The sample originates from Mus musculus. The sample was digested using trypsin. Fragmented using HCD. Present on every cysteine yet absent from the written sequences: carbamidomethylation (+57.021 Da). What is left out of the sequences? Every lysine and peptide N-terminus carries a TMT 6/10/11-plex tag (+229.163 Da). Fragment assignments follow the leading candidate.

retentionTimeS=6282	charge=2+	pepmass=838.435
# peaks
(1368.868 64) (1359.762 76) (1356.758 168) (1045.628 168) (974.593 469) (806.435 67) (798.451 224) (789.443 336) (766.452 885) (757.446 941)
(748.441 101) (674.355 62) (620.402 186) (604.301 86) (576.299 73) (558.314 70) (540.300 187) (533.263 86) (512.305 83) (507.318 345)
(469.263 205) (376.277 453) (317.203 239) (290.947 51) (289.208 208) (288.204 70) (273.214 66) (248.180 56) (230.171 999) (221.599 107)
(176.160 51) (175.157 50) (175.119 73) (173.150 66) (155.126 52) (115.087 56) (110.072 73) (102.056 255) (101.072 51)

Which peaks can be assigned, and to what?
230.171 -> tag ion, 974.593 -> y7, 376.277 -> y1, 507.318 -> y2, 789.443 -> parent-H3PO4^2+, 317.203 -> b1, 289.208 -> a1, 620.402 -> y3, 1045.628 -> y8, 533.263 -> b3-H3PO4, 604.301 -> b4-H3PO4, 806.435 -> parent-CH4SO^2+

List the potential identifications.
SM[+15.9949]S[+79.9663]APGSLLMK - confident, 98%